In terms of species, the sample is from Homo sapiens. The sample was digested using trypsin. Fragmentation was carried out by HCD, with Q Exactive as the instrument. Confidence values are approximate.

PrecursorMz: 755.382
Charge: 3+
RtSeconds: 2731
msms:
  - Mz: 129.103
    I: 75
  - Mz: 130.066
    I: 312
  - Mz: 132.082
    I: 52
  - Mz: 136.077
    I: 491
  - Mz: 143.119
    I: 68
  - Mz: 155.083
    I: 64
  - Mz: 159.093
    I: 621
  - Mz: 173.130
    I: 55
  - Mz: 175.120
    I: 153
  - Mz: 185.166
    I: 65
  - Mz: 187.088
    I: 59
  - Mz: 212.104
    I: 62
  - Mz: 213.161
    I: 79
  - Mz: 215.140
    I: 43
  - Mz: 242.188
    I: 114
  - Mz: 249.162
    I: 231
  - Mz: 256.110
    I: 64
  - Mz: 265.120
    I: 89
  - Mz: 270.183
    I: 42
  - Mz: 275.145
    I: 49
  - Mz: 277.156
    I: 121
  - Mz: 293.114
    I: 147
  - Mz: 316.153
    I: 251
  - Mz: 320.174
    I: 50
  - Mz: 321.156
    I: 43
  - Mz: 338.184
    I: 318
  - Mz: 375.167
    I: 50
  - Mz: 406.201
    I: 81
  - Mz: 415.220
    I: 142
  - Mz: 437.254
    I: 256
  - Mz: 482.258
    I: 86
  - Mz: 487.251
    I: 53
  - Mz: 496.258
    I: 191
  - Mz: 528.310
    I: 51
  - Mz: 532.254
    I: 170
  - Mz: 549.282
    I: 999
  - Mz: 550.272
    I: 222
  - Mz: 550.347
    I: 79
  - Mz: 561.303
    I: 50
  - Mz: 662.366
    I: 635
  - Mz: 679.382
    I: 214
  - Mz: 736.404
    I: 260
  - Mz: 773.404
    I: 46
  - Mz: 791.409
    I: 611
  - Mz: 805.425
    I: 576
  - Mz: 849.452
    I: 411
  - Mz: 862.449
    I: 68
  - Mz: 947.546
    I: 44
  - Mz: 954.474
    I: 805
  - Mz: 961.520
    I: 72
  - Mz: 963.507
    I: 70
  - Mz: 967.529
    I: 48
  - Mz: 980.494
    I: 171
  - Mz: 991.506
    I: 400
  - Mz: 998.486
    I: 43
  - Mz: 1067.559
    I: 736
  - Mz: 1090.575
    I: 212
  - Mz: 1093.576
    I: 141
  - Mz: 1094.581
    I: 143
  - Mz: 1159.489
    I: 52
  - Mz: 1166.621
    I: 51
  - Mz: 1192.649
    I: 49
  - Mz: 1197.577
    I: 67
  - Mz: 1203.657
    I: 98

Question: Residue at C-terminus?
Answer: The residue is arginine (R).

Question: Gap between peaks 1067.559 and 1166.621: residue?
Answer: Observed difference: 99.062. Matching residue: valine (V). Residue mass: 99.068.

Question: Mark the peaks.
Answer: 175.12 is y1, 549.28 is y4, 275.15 is y4^2+, 662.37 is y5, 791.41 is y6, 954.47 is y7, 1067.56 is y8, 1166.62 is y9, 338.18 is b3, 437.25 is b4, 679.38 is b6, 736.40 is b7, 1197.58 is b10, 321.16 is y2-NH3, 532.25 is y4-NH3, 773.40 is y6-H2O, 320.17 is b3-H2O, 173.13 is a2, 185.17 is internal VL-CO, 212.10 is internal PN, 213.16 is internal VL, 249.16 is internal LY-CO, 265.12 is internal YE-CO, 277.16 is internal LY, 293.11 is internal YE, 375.17 is internal PNY, 406.20 is internal LYE, 136.08 is imm Y, 159.09 is imm W

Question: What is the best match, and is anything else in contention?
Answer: SLHVLEGC(cam)W(ox)VLYELPNYR
Confidence in the match: 90%

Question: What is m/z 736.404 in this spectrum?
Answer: m/z 736.404 = b7; the first 7 residues (SLHVLEG), charge 1+.

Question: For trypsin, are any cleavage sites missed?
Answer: There are none.